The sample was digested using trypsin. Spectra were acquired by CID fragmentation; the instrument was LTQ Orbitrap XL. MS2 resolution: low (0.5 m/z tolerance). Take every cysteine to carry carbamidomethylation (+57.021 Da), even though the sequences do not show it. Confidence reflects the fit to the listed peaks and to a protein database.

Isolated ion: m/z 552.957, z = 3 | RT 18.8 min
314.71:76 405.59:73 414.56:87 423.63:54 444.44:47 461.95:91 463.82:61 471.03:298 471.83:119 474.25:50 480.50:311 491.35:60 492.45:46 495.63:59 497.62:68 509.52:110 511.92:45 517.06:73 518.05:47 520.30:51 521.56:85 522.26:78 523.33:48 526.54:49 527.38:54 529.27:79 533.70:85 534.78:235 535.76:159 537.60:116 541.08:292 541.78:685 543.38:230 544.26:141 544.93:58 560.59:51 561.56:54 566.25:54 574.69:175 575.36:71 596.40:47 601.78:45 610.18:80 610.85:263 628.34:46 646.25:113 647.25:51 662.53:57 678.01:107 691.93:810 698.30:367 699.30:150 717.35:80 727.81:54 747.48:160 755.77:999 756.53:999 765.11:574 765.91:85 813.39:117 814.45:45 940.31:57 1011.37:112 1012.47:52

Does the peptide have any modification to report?
Nope.

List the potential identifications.
ANQRLDNQAHAYKK
Reliability: very strong
Lower-ranked matches: none

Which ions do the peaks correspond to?
y5 = 646.25, y6 = 717.35, y8(2+) = 480.50, y9(2+) = 537.60, b6 = 698.30, b8 = 940.31, b8(2+) = 471.03, b9 = 1011.37, b10(2+) = 574.69, b11(2+) = 610.18, b12(2+) = 691.93, b13(2+) = 755.77, y5-H2O = 628.34, y5 isotope = 647.25, b6 isotope = 699.30, b9 isotope = 1012.47

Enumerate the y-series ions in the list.
y5, y6, y8 and y9.

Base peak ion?
Peak m/z 755.77 -> b13(2+): the first 13 residues (ANQRLDNQAHAYK), charge 2+.

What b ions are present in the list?
b6, b8, b9, b10, b11, b12 and b13.

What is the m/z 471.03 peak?
m/z 471.03 represents b8(2+), namely the first 8 residues (ANQRLDNQ), charge 2+.